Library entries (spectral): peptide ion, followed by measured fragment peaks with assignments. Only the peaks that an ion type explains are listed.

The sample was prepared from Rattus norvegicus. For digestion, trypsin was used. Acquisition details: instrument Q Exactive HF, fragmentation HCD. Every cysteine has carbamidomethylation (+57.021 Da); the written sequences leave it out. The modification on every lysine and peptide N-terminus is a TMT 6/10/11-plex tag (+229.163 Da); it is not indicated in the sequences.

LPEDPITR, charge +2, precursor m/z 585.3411
112.088 3 imm. R-NH3
158.093 5 y1-NH3
175.119 24 y1
230.170 33 cleaved tag
259.141 7 y2-NH3
315.260 15 a1
343.255 31 b1
469.280 4 y4-NH3
486.304 100 y4
569.345 3 b3
684.377 66 b4
827.427 21 y7
894.509 3 b6
Posterior probability: 95%

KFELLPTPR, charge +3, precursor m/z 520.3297
120.081 100 imm. F
175.119 31 y1
230.171 31 cleaved tag
255.145 11 y2-NH3
432.276 12 b3 2+
488.815 11 b4 2+
545.362 16 b5 2+
Posterior probability: 99%